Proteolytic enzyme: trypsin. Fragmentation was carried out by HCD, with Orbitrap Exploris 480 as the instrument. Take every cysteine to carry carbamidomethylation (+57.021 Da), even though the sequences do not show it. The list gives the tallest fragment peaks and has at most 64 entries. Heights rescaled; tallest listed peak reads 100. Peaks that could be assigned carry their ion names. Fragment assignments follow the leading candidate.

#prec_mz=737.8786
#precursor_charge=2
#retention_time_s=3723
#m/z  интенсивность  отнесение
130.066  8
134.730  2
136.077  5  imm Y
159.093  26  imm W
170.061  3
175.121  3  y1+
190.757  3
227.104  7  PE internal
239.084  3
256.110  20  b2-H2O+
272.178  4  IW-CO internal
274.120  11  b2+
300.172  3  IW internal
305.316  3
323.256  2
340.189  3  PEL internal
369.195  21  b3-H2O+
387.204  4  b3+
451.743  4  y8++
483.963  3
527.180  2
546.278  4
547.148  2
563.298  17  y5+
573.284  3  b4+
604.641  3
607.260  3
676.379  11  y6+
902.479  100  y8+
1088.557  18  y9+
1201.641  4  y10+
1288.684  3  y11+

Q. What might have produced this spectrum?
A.
1) WSIWPELPAYGR (0.99)

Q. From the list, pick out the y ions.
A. y1, y5, y6, y8, y9, y10 and y11.

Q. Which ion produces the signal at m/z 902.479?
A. The peak at m/z 902.479 is assigned to y8+, which represents the last 8 residues (PELPAYGR), charge 1+.

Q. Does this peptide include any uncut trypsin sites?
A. No.

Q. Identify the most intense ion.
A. Identity of m/z 902.479: y8+ - the last 8 residues (PELPAYGR), charge 1+.